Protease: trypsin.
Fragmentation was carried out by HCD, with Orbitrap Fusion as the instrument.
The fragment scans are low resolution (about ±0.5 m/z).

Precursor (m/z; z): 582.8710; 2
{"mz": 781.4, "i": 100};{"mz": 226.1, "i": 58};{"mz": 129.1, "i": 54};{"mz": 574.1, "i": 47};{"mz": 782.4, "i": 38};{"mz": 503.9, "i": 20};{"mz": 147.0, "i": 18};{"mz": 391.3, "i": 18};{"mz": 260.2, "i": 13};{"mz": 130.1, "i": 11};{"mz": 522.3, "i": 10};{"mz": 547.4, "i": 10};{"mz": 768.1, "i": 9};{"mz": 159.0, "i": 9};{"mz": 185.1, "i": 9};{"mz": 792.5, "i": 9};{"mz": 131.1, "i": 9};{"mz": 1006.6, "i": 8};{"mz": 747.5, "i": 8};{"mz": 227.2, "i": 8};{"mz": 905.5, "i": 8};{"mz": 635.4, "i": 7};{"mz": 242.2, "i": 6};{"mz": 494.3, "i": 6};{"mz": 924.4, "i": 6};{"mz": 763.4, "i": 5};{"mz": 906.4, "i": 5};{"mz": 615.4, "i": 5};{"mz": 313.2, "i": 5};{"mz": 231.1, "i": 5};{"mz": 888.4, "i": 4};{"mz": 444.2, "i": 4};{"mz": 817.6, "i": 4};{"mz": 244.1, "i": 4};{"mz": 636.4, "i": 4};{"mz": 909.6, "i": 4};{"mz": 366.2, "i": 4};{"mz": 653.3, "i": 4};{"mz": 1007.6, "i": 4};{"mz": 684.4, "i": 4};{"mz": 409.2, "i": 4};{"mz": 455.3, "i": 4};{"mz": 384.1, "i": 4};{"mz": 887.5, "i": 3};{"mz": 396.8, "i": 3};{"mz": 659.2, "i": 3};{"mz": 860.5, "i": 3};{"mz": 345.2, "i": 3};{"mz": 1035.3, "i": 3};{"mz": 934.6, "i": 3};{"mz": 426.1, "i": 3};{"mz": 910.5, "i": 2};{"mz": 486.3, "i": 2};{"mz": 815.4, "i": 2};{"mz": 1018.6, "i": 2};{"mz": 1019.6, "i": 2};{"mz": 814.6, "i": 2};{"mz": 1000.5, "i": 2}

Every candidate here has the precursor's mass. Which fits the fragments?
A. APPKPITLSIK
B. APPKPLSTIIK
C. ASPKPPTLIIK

Option C, ASPKPPTLIIK.

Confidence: 99%
Fragment assignments: y1-H2O = 129.1, y1 = 147.0, b2 = 159.0, y2-H2O = 242.2, y2 = 260.2, b4-H2O = 366.2, b4 = 384.1, y7^2+ = 391.3, y8^2+ = 455.3, y4 = 486.3, y9^2+ = 503.9, y10^2+ = 547.4, prec-H2O^2+ = 574.1, y6 = 684.4, y7-H2O = 763.4, y7 = 781.4, y7 iso1 = 782.4, b8 = 792.5, b9-H2O = 887.5, b9-NH3 = 888.4, b9 = 905.5, b9 iso1 = 906.4, y8 = 909.6, y8 iso1 = 910.5, b10-H2O = 1000.5, y9 = 1006.6, y9 iso1 = 1007.6, b10 = 1018.6